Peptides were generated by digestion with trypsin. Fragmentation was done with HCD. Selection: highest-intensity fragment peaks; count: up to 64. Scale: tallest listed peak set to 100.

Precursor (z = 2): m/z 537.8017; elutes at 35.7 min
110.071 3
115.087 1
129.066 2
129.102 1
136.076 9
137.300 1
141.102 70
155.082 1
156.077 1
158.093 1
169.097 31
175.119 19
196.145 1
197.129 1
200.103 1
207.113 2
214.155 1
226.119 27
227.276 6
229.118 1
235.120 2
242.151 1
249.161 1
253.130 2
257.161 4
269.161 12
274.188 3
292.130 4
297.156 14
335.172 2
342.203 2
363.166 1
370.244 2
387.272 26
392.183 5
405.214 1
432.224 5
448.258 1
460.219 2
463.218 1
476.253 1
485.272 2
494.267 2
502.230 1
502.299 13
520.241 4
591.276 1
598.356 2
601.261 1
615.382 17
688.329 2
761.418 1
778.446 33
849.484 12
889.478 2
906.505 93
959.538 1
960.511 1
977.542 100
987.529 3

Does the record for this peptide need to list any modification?
No, there is none to report.

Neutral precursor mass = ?
It comes to 1073.589 Da, via (m/z − 1.00728) × 2.

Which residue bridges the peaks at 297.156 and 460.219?
The residue matching the gap of 163.063 is tyrosine (Y), residue mass 163.063.

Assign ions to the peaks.
- 175.119: y1+
- 274.188: y2+
- 387.272: y3+
- 502.299: y4+
- 615.382: y5+
- 778.446: y6+
- 849.484: y7+
- 906.505: y8+
- 977.542: y9+
- 169.097: b2+
- 226.119: b3+
- 297.156: b4+
- 460.219: b5+
- 688.329: b7+
- 158.093: y1-NH3+
- 257.161: y2-NH3+
- 370.244: y3-NH3+
- 485.272: y4-NH3+
- 598.356: y5-NH3+
- 761.418: y6-NH3+
- 889.478: y8-NH3+
- 959.538: y9-H2O+
- 960.511: y9-NH3+
- 141.102: a2+
- 269.161: a4+
- 432.224: a5+
- 129.066: AG internal
- 200.103: AGA internal
- 229.118: LD internal
- 292.130: GAY internal
- 342.203: LDI internal
- 363.166: AGAY internal
- 392.183: YLD internal
- 405.214: GAYL internal
- 463.218: AYLD internal
- 136.076: immonium Y

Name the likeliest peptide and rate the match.
* PAGAYLDIVR, probability 0.99